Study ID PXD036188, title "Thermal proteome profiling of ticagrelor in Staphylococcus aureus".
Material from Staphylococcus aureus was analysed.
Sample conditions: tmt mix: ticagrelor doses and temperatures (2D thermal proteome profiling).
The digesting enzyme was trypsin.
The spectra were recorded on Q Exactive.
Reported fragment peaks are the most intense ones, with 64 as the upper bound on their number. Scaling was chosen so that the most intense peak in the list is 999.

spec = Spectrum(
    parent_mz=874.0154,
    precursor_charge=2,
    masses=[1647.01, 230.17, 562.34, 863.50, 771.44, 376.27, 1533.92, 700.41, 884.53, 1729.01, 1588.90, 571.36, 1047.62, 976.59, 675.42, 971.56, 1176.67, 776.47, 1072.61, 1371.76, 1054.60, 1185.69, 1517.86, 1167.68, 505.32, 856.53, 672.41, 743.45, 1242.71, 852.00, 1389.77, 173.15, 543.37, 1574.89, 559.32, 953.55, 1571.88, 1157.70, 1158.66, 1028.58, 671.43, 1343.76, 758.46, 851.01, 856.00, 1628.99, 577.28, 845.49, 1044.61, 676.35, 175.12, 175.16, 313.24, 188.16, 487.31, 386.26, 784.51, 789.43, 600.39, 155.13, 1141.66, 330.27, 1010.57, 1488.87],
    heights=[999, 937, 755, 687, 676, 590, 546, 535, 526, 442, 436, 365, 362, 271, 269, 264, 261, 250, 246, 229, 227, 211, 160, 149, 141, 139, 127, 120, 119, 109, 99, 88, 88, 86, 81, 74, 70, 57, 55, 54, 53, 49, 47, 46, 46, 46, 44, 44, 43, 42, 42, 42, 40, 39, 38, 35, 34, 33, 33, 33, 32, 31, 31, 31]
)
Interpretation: [+229.1629]-IK[+100.0160]EAISTIGEK[+229.1629], 90%
Modified residues: a TMT 6/10/11-plex tag on the N-terminus, succinylation on K2 and a TMT 6/10/11-plex tag on K11
Mass error: -1.0 ppm
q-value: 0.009
Protein match: Elongation factor Ts (tsf, P64054)
Location: 126-136
Organism: Staphylococcus aureus
Fragment ions: y1 (376.27); y2 (505.32); y3 (562.34); y4 (675.42); y5 (776.47); y6 (863.50); y7 (976.59); y8 (1047.62); y9 (1176.67); b2 (571.36); b3 (700.41); b4 (771.44); b5 (884.53); b6 (971.56); b7 (1072.61); b8 (1185.69); b9 (1242.71); b10 (1371.76); y2-H2O (487.31); y5-H2O (758.46); y6-H2O (845.49); y9-H2O (1158.66); b6-H2O (953.55); b7-H2O (1054.60); b8-H2O (1167.68); a2 (543.37); a3 (672.41); a4 (743.45); a5 (856.53); a7 (1044.61); a8 (1157.70); a10 (1343.76); cleaved tag (230.17)